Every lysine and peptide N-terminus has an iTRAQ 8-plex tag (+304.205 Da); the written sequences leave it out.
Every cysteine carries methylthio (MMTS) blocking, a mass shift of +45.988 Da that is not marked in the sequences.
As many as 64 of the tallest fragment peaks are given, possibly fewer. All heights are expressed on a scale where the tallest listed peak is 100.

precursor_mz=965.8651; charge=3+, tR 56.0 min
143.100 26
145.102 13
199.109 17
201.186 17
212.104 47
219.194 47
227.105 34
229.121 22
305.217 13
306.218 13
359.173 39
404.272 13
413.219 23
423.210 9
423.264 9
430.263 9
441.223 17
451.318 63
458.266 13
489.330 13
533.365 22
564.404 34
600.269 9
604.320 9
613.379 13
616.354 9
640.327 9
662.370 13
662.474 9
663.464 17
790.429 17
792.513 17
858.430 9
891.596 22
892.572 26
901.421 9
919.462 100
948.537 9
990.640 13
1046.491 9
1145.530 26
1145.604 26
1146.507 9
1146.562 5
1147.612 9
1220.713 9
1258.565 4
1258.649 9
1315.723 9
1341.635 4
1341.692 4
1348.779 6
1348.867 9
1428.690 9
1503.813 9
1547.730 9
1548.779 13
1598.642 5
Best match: VEEQEPELTSTPNFVVEVIK
Confidence: 0.99
Alternatives: n/a
PTMs: only the fixed ones; Elemental formula: C116[13C]14H211N29[15N]2O42; Theoretical neutral mass: 2894.5738 Da; Mass error: -0.1 ppm; Explained intensity: 36%; Cleavages seen: 10 of 19; Organism: Homo sapiens; Observed mass: 2894.573 Da
Fragment annotation: 451.318 [y1]; 564.404 [y2]; 663.464 [y3]; 792.513 [y4]; 891.596 [y5]; 990.640 [y6]; 662.370 [b3]; 790.429 [b4]; 919.462 [b5]; 1258.649 [b8]; 1341.692 [b9-H2O]; 1428.690 [b10-H2O]; 359.173 [internal PNF]

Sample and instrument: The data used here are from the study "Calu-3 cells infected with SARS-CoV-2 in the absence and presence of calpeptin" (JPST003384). Organism of origin: Homo sapiens. The sample: strain: Calu-3; material: cells. Protease: trypsin. Recorded on TripleTOF 5600.